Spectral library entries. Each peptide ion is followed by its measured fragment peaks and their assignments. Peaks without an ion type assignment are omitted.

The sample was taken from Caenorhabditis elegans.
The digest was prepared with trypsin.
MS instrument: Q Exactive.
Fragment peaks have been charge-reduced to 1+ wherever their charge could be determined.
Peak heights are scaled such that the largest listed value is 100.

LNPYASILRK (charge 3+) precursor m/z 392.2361
687.451 = 100 = y6; 947.565 = 95 = y8; 233.128 = 75 = int. PY-CO; 850.512 = 66 = y7; 616.413 = 43 = y5;
261.123 = 33 = int. PY; 228.134 = 28 = b2; 211.108 = 25 = b2-NH3; 416.296 = 16 = y3; 425.759 = 11 = y7^2;
344.229 = 11 = y6^2; 529.382 = 10 = y4; 200.139 = 10 = a2; 147.112 = 9 = y1; 332.160 = 8 = int. PYA;
235.107 = 4 = int. YA; 207.113 = 4 = int. YA-CO; 308.710 = 3 = y5^2; 531.307 = 2 = y9^2; 303.212 = 2 = y2;
265.194 = 2 = y4^2; 669.439 = 2 = y6-H2O
Reliability: 99%

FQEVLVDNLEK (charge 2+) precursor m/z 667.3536
1058.575 = 100 = y9; 276.133 = 81 = b2; 830.466 = 57 = y7; 405.176 = 39 = b3; 929.526 = 37 = y8;
618.311 = 35 = y5; 717.378 = 35 = y6; 259.108 = 33 = b2-NH3; 503.286 = 18 = y4; 147.113 = 11 = y1;
584.812 = 9 = y10-H2O^2; 1169.609 = 5 = y10-NH3
Reliability: 99%

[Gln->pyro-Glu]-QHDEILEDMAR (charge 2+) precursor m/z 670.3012
493.166 = 100 = b4; 734.349 = 91 = y6; 364.126 = 48 = b3; 377.196 = 43 = y3; 221.103 = 43 = a2;
606.248 = 42 = b5; 249.098 = 42 = b2; 175.119 = 40 = y1; 976.485 = 25 = y8
Reliability: 99%

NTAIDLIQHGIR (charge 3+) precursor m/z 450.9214
610.341 = 100 = y5; 482.282 = 48 = y4; 476.268 = 46 = y8^2; 532.817 = 27 = y9^2; 723.421 = 24 = y6;
216.098 = 23 = b2; 188.103 = 19 = a2; 836.502 = 18 = y7; 345.224 = 14 = y3; 175.118 = 12 = y1;
199.073 = 11 = b2-NH3; 227.175 = 10 = int. LI
Reliability: 99%